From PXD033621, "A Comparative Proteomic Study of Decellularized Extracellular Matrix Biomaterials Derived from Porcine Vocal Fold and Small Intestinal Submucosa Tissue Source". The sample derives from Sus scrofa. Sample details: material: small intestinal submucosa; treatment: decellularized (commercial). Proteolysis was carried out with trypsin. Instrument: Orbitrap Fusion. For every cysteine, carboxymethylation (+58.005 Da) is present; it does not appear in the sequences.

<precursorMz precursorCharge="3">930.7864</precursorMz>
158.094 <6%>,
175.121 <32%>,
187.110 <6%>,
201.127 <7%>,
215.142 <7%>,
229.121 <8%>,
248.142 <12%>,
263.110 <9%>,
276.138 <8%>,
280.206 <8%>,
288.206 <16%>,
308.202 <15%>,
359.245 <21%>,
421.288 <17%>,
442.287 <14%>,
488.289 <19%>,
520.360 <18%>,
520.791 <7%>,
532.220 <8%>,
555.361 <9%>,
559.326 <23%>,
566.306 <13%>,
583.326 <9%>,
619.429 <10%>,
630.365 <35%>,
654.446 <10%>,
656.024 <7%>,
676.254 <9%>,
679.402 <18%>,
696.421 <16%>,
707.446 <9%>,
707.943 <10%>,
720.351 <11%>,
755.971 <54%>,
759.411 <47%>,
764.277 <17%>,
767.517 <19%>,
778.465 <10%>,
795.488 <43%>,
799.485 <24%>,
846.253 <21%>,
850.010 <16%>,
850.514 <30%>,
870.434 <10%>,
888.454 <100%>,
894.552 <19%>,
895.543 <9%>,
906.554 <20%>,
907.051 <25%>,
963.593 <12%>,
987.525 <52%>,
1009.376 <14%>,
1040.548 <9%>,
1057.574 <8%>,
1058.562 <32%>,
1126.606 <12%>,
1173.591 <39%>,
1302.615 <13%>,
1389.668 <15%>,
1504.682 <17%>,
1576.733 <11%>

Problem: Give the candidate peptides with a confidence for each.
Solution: QYPPILVVM(+15.99)ASADSEDAVEEAAEALR
Confidence: 99%
Lower-ranked matches: nothing close

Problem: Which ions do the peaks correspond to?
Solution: y1-NH3 (158.094); y1 (175.121); internal-VE-CO (201.127); internal-VE (229.121); y2 (288.206); internal-PPI (308.202); y3 (359.245); internal-PPIL (421.288); y4 (488.289); internal-PPILV (520.360); y5 (559.326); internal-PPILVV (619.429); y6 (630.365); y7 (759.411); y8-H2O (870.434); y8 (888.454); y9 (987.525); y10 (1058.562); y11 (1173.591); y13 (1389.668); y14 (1504.682)